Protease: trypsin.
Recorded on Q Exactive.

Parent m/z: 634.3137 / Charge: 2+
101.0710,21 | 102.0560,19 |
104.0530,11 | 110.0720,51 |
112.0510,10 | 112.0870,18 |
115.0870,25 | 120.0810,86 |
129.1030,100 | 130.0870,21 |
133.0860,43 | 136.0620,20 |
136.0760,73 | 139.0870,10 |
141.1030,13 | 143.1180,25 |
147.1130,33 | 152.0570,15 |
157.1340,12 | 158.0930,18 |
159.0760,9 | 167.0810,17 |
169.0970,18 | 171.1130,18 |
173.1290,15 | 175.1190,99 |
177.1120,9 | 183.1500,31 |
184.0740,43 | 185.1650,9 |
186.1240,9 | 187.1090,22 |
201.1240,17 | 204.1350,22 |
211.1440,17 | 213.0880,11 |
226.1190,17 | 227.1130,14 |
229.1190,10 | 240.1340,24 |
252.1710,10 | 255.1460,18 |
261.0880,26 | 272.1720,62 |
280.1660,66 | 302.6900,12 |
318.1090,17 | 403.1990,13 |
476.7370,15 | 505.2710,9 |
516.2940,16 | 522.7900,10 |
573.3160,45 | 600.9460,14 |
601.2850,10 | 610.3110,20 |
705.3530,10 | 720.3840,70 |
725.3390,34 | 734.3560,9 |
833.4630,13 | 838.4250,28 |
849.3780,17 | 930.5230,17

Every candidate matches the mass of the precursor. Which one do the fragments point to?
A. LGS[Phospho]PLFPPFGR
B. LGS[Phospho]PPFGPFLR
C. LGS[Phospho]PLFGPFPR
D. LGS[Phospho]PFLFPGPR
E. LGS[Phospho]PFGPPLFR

C, peptide LGS[Phospho]PLFGPFPR. Count the b and y ions that match: 6 for A, 4 for B, 8 for C, 6 for D and 4 for E.

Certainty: 0.99
Ions assigned: y1 at 175.12, y2 at 272.17, y4 at 516.29, y5 at 573.32, y6 at 720.38, y7 at 833.46, y8 at 930.52, b2 at 171.11, y1-NH3 at 158.09, y2-NH3 at 255.15, b3-H3PO4 at 240.13, a2 at 143.12, Imm-R-NH3 at 112.09, Imm-F at 120.08